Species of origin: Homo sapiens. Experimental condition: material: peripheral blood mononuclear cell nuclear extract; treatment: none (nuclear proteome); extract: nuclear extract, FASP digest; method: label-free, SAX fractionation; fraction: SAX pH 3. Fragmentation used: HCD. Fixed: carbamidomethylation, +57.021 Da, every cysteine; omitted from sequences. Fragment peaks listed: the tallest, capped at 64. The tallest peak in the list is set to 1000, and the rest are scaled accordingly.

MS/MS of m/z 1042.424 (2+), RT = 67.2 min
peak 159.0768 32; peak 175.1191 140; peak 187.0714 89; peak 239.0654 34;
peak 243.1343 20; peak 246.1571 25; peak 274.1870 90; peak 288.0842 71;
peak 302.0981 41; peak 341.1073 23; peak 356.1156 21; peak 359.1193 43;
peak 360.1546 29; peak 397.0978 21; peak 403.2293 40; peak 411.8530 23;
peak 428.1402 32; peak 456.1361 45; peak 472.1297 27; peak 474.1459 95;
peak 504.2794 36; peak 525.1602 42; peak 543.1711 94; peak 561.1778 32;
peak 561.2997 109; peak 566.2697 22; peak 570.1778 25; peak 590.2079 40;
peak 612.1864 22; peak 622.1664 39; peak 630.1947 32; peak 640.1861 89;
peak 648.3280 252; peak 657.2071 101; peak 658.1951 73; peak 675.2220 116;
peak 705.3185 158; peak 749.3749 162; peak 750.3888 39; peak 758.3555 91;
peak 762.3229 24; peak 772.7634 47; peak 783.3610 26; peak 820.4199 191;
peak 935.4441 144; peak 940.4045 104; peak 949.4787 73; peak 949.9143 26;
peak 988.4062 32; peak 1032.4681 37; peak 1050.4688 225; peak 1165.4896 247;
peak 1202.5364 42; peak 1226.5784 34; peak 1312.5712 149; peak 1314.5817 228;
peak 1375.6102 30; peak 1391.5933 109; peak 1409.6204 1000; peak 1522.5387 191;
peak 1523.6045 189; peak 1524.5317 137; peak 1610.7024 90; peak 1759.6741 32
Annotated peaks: 175.12 = y1 +R | 274.19 = y2 +V | 403.23 = y3 +E | 504.28 = y4 +T | 561.30 = y5 +G | 648.33 = y6 +S | 749.37 = y7 +T | 820.42 = y8 +A | 935.44 = y9 +D | 1050.47 = y10 +D | 1165.49 = y11 +D | 1312.57 = y12 +F | 1409.62 = y13 +P | 705.32 = y13^2 | 1610.70 = y15 +SN | 187.07 = b2 +DA | 302.10 = b3 +N(+0.98) | 359.12 = b4 +G | 474.15 = b5 +D | 561.18 = b6 +S | 675.22 = b7 +N | 1032.47 = y10-18 | 1391.59 = y13-18 | 341.11 = b4-18 | 456.14 = b5-18 | 543.17 = b6-18 | 657.21 = b7-18 | 658.20 = b7-17 | 159.08 = a2 | 288.08 = int(N(+0.98)GD) | 360.15 = int(PFD) | 590.21 = int(PFDDD)
Ranked matches: {"DAN(+0.98)GDSNPFDDDATSGTEVR": "99%"}
Mods: deamidation on N3; Formula: C82H122N24O40; Calculated monoisotopic mass: 2082.8250 Da; Backbone bonds with an ion: 18 of 19; From protein: Protein kinase C and casein kinase substrate in neurons protein 2 (PACSIN2, Q9UNF0); Position in protein: 411-430; Species: Homo sapiens; Precursor neutral mass: 2082.833 Da